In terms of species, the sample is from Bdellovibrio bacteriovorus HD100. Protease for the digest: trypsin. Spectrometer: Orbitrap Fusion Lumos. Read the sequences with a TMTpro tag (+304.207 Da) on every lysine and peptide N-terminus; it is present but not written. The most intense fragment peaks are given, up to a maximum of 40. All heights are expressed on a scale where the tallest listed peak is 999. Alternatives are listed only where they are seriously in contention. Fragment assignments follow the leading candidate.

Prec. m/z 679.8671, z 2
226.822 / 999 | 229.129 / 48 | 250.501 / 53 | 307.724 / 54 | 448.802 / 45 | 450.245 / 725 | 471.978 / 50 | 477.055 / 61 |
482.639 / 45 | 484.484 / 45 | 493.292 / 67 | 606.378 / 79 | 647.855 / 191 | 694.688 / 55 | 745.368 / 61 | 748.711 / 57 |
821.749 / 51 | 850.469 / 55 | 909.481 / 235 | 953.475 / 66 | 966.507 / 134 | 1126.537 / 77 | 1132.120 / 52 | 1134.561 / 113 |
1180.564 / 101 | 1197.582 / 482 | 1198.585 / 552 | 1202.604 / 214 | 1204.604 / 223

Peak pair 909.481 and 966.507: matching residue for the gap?
Subtraction gives 57.026, which matches the residue mass of glycine (G) (57.021).

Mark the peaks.
y4 (450.245), y9 (953.475), b2 +TS (493.292), b3 +L (606.378), b6 +STD (909.481), b7 +G (966.507), y2-NH3 (229.129)

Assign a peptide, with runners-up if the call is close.
#1 TSLSTDGFAR (0.98)

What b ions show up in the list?
b2, b3, b6 and b7.

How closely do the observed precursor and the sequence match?
We calculate m/z 679.8654, so the error is +2.5 ppm.

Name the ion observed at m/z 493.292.
mz=493.292; ion=b2; description=the first 2 residues (TS), charge 1+

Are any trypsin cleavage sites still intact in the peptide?
There are none.